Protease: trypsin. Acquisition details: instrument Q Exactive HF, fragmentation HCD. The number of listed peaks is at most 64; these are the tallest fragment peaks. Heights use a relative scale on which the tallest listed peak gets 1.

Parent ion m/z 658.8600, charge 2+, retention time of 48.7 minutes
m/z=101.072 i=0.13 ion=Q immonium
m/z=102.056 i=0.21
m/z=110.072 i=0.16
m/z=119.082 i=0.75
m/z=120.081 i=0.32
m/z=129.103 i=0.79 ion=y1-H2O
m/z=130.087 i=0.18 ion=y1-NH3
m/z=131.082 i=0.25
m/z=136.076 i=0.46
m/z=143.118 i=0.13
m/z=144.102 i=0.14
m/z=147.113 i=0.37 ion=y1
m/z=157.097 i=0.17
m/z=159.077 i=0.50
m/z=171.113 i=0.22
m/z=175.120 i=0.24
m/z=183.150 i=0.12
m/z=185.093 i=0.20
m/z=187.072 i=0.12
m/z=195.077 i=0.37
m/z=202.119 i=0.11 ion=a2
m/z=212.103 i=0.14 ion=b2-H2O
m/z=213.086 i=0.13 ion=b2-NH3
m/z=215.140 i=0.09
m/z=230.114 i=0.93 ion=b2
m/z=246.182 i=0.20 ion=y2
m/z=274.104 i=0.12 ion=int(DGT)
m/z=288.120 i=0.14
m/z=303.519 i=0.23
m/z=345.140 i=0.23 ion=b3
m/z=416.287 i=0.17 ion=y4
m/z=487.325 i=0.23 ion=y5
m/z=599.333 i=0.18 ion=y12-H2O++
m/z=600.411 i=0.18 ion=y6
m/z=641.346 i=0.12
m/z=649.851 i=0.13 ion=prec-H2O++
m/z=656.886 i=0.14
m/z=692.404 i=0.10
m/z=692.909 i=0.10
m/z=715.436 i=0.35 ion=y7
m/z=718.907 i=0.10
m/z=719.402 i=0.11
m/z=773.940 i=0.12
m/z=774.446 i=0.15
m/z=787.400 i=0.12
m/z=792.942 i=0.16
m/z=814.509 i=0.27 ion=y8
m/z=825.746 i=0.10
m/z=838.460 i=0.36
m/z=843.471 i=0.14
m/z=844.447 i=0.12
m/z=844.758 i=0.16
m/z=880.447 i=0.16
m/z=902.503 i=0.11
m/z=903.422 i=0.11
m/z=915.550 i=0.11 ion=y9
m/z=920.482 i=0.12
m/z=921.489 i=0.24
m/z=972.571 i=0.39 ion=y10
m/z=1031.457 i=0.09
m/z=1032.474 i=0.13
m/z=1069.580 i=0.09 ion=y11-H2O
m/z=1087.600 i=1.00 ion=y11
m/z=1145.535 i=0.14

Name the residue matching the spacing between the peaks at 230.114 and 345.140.
Peak-to-peak difference 115.026; matches aspartate (D), residue mass 115.027.

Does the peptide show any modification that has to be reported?
No modifications to list.

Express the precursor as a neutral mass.
1315.705 Da, i.e. (m/z − 1.00728) × 2.

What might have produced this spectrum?
  TQDGTVDIAGIVK [99%]

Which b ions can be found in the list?
b2 and b3.

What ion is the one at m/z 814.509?
The peak at m/z 814.509 is assigned to y8, which represents the last 8 residues (VDIAGIVK), charge 1+.

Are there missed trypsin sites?
Missed sites: 0.

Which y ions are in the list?
y1, y2, y4, y5, y6, y7, y8, y9, y10 and y11.